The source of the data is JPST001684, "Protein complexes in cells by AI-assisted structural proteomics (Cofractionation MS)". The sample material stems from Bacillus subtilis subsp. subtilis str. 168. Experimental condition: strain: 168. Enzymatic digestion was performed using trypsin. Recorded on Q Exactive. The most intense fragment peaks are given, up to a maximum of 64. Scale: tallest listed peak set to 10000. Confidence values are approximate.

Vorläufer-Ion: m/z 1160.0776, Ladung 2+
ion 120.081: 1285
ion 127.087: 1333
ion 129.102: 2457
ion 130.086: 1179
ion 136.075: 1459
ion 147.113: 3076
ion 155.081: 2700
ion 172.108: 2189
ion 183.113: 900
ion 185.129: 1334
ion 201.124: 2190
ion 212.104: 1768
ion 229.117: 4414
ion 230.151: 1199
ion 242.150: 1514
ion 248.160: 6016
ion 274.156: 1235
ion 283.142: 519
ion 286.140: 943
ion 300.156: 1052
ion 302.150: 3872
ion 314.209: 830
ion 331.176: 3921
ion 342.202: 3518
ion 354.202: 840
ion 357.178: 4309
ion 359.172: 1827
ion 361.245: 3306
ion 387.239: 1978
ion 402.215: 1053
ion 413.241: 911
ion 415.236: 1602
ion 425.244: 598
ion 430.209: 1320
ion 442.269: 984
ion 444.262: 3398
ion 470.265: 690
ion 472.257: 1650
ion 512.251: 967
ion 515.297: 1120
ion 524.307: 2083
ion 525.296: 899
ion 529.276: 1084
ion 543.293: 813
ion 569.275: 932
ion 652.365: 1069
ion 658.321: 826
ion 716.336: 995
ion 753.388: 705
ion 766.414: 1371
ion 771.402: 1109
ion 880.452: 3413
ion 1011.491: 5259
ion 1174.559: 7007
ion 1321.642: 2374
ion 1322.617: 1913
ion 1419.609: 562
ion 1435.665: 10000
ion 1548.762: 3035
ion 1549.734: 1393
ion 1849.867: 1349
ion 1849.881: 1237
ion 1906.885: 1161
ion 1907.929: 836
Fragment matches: 147.113 -> y1 +K | 248.160 -> y2 +T | 361.245 -> y3 +L | 524.307 -> y4 +Y | 652.365 -> y5 +Q | 766.414 -> y6 +N | 880.452 -> y7 +N | 1011.491 -> y8 +M | 1174.559 -> y9 +Y | 1321.642 -> y10 +F | 1435.665 -> y11 +N | 1548.762 -> y12 +I | 1849.881 -> y15 +PGF | 1906.885 -> y16 +G | 229.117 -> b2 +LD | 342.202 -> b3 +I | 413.241 -> b4 +A | 470.265 -> b5 +G | 771.402 -> b8 +PGF | 129.102 -> y1-H2O | 130.086 -> y1-NH3 | 230.151 -> y2-H2O | 753.388 -> b8-H2O | 201.124 -> a2 | 314.209 -> a3 | 442.269 -> a5 | 127.087 -> int(GP-CO) | 155.081 -> int(GP) | 185.129 -> int(IA) | 212.104 -> int(GPG) | 242.150 -> int(IAG) | 283.142 -> int(AGPG) | 300.156 -> int(DIA) | 302.150 -> int(PGF) | 357.178 -> int(DIAG) | 359.172 -> int(GPGF) | 415.236 -> int(PGFI) | 529.276 -> int(PGFIN) | 120.081 -> immonium F | 136.075 -> immonium Y
Top hit: LDIAGPGFINFYMNNQYLTK - 0.99
Modifications: none
Formula: C108H159N25O30S
Calculated monoisotopic mass: 2318.1405 Da
Precursor error: +0.0 ppm
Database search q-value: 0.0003
Source protein: Arginine--tRNA ligase (argS, P46906)
Taxon: Bacillus subtilis
Order taken from the database: L1-D2, P6-F8